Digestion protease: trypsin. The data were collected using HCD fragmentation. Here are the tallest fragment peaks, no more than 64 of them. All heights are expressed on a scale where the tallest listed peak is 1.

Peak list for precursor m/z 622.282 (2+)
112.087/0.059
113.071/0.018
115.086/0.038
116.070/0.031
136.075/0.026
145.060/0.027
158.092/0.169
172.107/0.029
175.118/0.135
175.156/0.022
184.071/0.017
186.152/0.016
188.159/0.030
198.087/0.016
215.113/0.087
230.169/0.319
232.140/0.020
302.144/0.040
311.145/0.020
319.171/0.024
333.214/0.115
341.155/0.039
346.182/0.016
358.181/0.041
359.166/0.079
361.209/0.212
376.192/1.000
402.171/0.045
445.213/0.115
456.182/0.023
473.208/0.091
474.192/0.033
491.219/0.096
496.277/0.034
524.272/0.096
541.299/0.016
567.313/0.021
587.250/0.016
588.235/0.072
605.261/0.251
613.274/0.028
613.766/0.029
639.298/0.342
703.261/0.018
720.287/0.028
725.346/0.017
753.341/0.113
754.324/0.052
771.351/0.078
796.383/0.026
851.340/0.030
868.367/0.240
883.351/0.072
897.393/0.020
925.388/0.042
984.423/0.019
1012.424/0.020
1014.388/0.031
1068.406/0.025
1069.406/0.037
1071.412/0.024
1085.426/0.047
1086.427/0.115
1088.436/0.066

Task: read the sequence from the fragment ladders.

Converting the precursor at m/z 622.282 (2+) to neutral mass gives 1242.549 Da.

y series, read from the C-terminus, beginning at water plus a proton (19.018):
y1 175.118: +156.100 = R
y2 232.140: +57.022 = G
y3 319.171: +87.031 = S
y4 376.192: +57.021 = G
y5 491.219: +115.027 = D
y6 605.261: +114.042 = N
y7 720.287: +115.026 = D
y8 883.351: +163.064 = Y
Spacing between the final y ion and MH+: 360.21 = M with the terminal +229.16

Take a proton (1.007) as the start and read the b series from the N-terminus:
b1 361.209: +360.202 = M with the terminal +229.16
b2 524.272: +163.063 = Y
b3 639.298: +115.026 = D
b4 753.341: +114.043 = N
b5 868.367: +115.026 = D
b6 925.388: +57.021 = G
b7 1012.424: +87.036 = S
Gap from the last b ion to MH+ - H2O: 213.12 = a gap that fits G + R, or N + V (order open)

Matched to [TMT6plex]-MYDNDGSGR, 1242.550 Da calc.

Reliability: 99%
Ions assigned: {"112.09": "R-17 immonium", "136.08": "Y immonium", "145.06": "internal GS", "158.09": "y1-17", "175.12": "y1", "215.11": "y2-17", "230.17": "whole tag", "232.14": "y2", "302.14": "y3-17", "319.17": "y3", "333.21": "a1", "358.18": "y4-18", "359.17": "y4-17", "361.21": "b1", "376.19": "y4", "473.21": "y5-18", "474.19": "y5-17", "491.22": "y5", "496.28": "a2", "524.27": "b2", "587.25": "y6-18", "588.24": "y6-17", "605.26": "y6", "613.27": "prec-18^2", "613.77": "prec-17^2", "639.30": "b3", "703.26": "y7-17", "720.29": "y7", "725.35": "a4", "753.34": "b4", "851.34": "b5-17", "868.37": "b5", "883.35": "y8", "897.39": "a6", "925.39": "b6", "984.42": "a7", "1012.42": "b7"}